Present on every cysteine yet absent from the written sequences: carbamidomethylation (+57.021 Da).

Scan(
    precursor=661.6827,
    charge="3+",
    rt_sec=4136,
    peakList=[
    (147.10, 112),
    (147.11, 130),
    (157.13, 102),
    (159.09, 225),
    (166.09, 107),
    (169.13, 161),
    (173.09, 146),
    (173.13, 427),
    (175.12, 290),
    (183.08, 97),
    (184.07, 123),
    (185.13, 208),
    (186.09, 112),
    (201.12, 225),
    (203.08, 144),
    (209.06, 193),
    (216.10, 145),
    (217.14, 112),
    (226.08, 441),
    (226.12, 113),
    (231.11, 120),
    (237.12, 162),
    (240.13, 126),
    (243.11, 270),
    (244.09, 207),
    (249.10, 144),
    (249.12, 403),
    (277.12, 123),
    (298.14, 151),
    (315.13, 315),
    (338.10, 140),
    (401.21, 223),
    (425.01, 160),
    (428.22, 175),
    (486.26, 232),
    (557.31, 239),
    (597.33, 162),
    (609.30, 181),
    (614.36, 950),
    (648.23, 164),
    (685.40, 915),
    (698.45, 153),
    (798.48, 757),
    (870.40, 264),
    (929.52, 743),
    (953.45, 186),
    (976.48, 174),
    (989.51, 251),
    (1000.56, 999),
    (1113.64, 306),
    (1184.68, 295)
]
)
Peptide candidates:
#1 NQEALDQALAMLAPVRDK (secure)
Modified residues: none | Chemical formula: C84H143N25O28S | Monoisotopic mass: 1982.0255 Da | Precursor error: +0.4 ppm | Protein: Omega-hydroxypalmitate O-feruloyl transferase (MMYC01_204046, A0A175VTY6) | Protein positions: 359-376 | Species: Madurella mycetomatis | Measured neutral mass: 1982.026 Da | Cleavage: one end was not made by the enzyme | Order not shown by the fragments: N1-Q2, E3-Q7, P14-D17
Peak annotations:
mz,ion
147.11,y1
157.13,int(AL-CO)
185.13,int(AL)
203.08,int(AM)
216.10,int(DQ-CO)
226.08,b2-NH3
243.11,b2
244.09,int(DQ)
315.13,int(DQA)
401.21,y3-NH3
428.22,int(ALDQ)
597.33,y5-NH3
614.36,y5
685.40,y6
798.48,y7
870.40,b8
929.52,y8
1000.56,y9
1113.64,y10
1184.68,y11

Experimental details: The specimen is from Madurella mycetomatis. Conditions of this sample: strain: MM55; material: mycelia; treatment: iron limitation; time: 7 days; medium: iron-deplete yeast nitrogen base with glucose and glutamine, pH 6.5; extract: SDS lysate, FASP tryptic digest. Digested with trypsin. Recorded with HCD fragmentation (instrument: Q Exactive).